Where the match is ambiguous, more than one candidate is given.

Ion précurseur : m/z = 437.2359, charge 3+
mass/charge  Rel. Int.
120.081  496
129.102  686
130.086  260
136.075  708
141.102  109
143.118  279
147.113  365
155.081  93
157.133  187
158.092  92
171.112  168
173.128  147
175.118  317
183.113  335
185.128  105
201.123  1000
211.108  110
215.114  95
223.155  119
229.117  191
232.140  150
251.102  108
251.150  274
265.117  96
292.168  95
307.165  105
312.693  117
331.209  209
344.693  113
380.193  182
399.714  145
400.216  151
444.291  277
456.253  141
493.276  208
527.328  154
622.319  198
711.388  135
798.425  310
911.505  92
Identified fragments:
175.118 y(1) +R
232.140 y(2) +G
331.209 y(3) +V
444.291 y(4) +I
344.693 y(6) 2+ +PM(ox)
251.150 b(2) +HL
380.193 b(3) +E
493.276 b(4) +L
622.319 b(5) +E
158.092 y(1)-NH3
215.114 y(2)-NH3
527.328 y(5)-CH4SO
312.693 y(6)-CH4SO 2+
223.155 a(2)
Peptide: HLELEPM(ox)IVGR
Probability correct: 0.99
Mods: oxidation on M7
Monoisotopic mass: 1308.6860 Da
Mass error: -0.1 ppm
Explained intensity: 27%
Cleavages seen: 8 of 10
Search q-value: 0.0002
Precursor neutral mass: 1308.686 Da

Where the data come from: The biological material was derived from Arabidopsis thaliana. The proteins underwent trypsin digestion. Spectra from Orbitrap Exploris 480, fragmentation method HCD.